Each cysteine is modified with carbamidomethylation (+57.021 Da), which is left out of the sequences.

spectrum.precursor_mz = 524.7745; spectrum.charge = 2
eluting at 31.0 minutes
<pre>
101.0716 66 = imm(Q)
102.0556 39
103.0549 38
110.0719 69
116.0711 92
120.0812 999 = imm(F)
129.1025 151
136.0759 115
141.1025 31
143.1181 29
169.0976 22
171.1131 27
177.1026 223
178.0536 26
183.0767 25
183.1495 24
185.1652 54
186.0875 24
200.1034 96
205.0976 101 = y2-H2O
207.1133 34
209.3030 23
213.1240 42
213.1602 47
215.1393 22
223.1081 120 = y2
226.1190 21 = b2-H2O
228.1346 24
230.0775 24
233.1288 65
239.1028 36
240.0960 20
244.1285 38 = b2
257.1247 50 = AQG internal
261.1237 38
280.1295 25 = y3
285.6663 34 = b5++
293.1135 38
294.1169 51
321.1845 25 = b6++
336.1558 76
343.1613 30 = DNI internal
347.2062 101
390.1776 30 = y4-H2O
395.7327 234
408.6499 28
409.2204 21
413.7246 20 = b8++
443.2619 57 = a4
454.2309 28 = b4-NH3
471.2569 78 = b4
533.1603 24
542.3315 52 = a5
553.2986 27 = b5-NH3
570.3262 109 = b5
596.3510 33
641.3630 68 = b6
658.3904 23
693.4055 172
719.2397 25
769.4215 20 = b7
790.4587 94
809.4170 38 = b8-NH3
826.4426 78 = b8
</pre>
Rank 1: KDNIVAQGFG (99%)
Molecular formula: C46H73N13O15
Calculated monoisotopic mass: 1047.5349 Da
Precursor mass error: -0.4 ppm
Matched intensity: 47%
Source protein: Receptor expression-enhancing protein (A0A1I8HXC2)
Residues the ladder does not order: K1-D2, N3-I4, F9-G10

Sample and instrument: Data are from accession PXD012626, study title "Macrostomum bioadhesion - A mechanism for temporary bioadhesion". Species sampled: Macrostomum lignano. Recorded for this sample: strain: DV1; material: tail tissue; extract: deglycosylated. Proteolytic enzyme: Lys-N. The measurements used Q Exactive as the mass spectrometer and HCD for fragmentation.